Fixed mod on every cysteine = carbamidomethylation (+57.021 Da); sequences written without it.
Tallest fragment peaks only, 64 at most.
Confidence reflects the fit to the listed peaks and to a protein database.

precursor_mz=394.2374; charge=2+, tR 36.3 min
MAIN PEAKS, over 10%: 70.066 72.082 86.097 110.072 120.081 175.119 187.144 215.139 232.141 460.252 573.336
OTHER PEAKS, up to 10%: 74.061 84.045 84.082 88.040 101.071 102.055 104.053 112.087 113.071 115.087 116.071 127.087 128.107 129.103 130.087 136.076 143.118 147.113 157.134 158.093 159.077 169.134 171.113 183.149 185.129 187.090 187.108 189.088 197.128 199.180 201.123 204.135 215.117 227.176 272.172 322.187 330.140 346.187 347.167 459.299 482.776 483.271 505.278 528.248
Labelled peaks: 74.061 is a_1, 86.097 is immonium L/I, 88.040 is immonium D, 112.087 is immonium R-NH3, 158.093 is y_1-NH3, 175.119 is y_1, 187.144 is a_2, 197.128 is b_2-H2O, 199.180 is internal LL-CO, 215.117 is y_2-NH3, 215.139 is b_2, 227.176 is internal LL, 232.141 is y_2, 330.140 is y_3-NH3, 347.167 is y_3, 460.252 is y_4, 573.336 is y_5
Matches:
1. TLLLDGR, secure
Chemical formula: C34H62N10O11 | Theoretical neutral mass: 786.4600 Da | Backbone bonds with an ion: 5 of 6 | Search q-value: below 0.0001 | Organism: Frankia alni | Precursor neutral mass: 786.460 Da

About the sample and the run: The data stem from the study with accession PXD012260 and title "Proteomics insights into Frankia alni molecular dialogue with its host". In terms of species, the sample is from Frankia alni ACN14a. Sample conditions: strain: ACN14a. Protease for the digest: trypsin. Recorded on Q Exactive.